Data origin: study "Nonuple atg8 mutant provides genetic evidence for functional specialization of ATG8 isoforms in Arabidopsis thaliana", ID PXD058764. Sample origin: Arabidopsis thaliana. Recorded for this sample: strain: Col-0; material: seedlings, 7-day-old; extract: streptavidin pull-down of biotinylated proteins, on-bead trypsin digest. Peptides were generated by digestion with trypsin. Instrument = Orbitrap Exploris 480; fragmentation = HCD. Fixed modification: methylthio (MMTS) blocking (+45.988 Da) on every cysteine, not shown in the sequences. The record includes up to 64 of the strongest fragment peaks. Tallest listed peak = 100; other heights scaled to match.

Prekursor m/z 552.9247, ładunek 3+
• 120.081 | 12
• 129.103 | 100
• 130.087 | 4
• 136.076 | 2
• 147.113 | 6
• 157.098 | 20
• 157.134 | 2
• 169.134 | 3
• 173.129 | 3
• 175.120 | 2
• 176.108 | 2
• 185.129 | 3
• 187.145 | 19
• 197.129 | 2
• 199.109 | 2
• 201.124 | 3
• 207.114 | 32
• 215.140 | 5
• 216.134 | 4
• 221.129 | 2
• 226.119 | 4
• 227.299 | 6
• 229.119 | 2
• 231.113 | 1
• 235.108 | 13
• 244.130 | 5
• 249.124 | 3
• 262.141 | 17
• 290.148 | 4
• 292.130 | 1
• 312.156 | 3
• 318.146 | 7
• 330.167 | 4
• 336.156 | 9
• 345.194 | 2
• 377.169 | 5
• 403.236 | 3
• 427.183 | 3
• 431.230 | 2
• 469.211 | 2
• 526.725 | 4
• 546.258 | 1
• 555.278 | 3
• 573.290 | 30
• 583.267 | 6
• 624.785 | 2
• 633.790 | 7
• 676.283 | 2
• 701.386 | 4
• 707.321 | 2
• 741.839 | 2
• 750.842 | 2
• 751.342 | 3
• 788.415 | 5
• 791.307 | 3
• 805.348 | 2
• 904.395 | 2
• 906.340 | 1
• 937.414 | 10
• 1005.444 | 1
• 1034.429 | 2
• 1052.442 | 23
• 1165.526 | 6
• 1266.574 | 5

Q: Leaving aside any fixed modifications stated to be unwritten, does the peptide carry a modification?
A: Nope.

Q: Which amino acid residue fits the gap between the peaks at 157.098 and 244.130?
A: The step is 87.032; serine (S) has residue mass 87.032 and matches it.

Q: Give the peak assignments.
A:
y1	147.113
y2	262.141
y3	377.169
y5	573.290
y6	701.386
y7	788.415
y8	937.414
y8++	469.211
y9	1052.442
y9++	526.725
y10	1165.526
y10++	583.267
y11	1266.574
y11++	633.790
y12++	707.321
y13++	750.842
b2	157.098
b3	244.130
y1-NH3	130.087
y5-H2O	555.278
y9-H2O	1034.429
y11-H2O++	624.785
y13-H2O++	741.839
b3-H2O	226.119
a2	129.103
a3	216.134
internal-PV-CO	169.134
internal-TI-CO	187.145
internal-PV	197.129
internal-ID-CO	201.124
internal-SF-CO	207.114
internal-TI	215.140
internal-FT-CO	221.129
internal-ID	229.119
internal-FT-H2O	231.113
internal-SF	235.108
internal-FT	249.124
internal-PVD	312.156
internal-SFT-H2O	318.146
internal-TID	330.167
internal-SFT	336.156
internal-PVDD	427.183
immonium F	120.081
y13++ isotope	751.342

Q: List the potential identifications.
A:
#1 GVSFTIDCSKPVDDK: secure, 99%

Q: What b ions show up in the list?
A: b2 and b3.

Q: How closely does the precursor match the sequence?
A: We calculate m/z 552.9251, so the error is -0.7 ppm.